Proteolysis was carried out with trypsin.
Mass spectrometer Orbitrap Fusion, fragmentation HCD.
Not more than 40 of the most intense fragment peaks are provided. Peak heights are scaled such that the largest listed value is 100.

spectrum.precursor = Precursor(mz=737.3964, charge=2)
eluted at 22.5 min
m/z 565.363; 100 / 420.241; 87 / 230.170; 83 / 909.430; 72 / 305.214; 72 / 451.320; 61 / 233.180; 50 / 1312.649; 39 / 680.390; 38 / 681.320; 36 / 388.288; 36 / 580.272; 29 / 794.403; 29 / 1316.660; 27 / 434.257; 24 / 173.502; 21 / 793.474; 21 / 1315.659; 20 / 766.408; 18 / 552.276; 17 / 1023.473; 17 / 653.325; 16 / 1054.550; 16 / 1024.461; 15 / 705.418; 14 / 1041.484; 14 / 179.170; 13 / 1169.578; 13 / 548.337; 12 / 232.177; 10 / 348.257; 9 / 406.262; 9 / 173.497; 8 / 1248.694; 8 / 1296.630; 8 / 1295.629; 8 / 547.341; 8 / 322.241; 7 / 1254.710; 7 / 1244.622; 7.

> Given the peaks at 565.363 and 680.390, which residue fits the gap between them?
The difference is 115.027, which corresponds to aspartate (D), residue mass 115.027.

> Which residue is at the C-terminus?
Lysine, written K.

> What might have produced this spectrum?
1. [TMTpro]-DC[Carbamidomethyl]TLDNK[TMTpro] 0.99

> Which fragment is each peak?
451.320 (y1), 565.363 (y2), 680.390 (y3), 793.474 (y4), 1054.550 (y6), 420.241 (b1), 580.272 (b2), 681.320 (b3), 794.403 (b4), 909.430 (b5), 1023.473 (b6), 548.337 (y2-NH3), 552.276 (a2), 653.325 (a3), 766.408 (a4), 305.214 (whole tag)

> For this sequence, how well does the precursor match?
Calculated m/z: 737.3968; error: -0.5 ppm.

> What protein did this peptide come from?
Protein-tyrosine kinase 2-beta (Ptk2b, P70600), residues 462 to 468.

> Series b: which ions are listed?
b1, b2, b3, b4, b5 and b6.